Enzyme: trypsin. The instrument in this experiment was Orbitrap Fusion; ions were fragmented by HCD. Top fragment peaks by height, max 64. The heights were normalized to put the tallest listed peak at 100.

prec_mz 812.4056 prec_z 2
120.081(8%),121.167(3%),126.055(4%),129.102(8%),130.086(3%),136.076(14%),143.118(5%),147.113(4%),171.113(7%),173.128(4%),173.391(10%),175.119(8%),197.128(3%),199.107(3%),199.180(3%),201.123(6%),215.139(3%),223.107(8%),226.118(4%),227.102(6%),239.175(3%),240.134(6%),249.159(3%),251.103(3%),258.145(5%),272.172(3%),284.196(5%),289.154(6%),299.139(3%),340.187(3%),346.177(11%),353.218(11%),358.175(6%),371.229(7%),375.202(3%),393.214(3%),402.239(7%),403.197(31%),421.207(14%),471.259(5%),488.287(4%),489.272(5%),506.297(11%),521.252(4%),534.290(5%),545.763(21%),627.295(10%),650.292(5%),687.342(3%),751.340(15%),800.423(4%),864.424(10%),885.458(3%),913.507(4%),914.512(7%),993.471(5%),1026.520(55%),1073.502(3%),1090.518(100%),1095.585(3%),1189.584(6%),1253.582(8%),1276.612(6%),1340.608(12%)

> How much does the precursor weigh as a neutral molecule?
M = (m/z − 1.00728) × 2 = 1622.797 Da.

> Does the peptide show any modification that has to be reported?
Yes. On the peptide: oxidation on M11.

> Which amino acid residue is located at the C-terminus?
R = arginine.

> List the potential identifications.
LGISYPELTEM[+15.9949]QAR
Estimated probability: 99%

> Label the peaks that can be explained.
1090.518 [y9], 1026.520 [y9-CH4SO], 545.763 [y9²⁺], 751.340 [y6], 421.207 [GISY internal], 136.076 [imm(Y)], 1340.608 [y11], 506.297 [a5], 353.218 [b4-H2O], 864.424 [y7], 627.295 [y10²⁺], 175.119 [y1], 223.107 [SY-CO internal], 1253.582 [y10], 371.229 [b4], 171.113 [b2], 227.102 [PE internal], 201.123 [IS internal], 240.134 [GIS-H2O internal], 1189.584 [y10-CH4SO], 1276.612 [y11-CH4SO], 650.292 [y5], 258.145 [GIS internal], 534.290 [b5], 993.471 [y8], 143.118 [a2], 284.196 [b3], 800.423 [y7-CH4SO], 173.128 [IS-CO internal], 521.252 [y4], 687.342 [y6-CH4SO], 197.128 [LT-H2O internal], 251.103 [SY internal], 199.107 [PE-CO internal], 215.139 [LT internal], 1073.502 [y9-NH3], 340.187 [PEL internal]

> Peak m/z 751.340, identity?
It is y6 at m/z 751.340: the last 6 residues (TEMQAR), charge 1+.

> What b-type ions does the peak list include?
b2, b3, b4 and b5.

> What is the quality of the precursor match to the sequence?
-0.5 ppm, based on a calculated m/z of 812.4060.

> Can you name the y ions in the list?
y1, y4, y5, y6, y7, y8, y9, y10 and y11.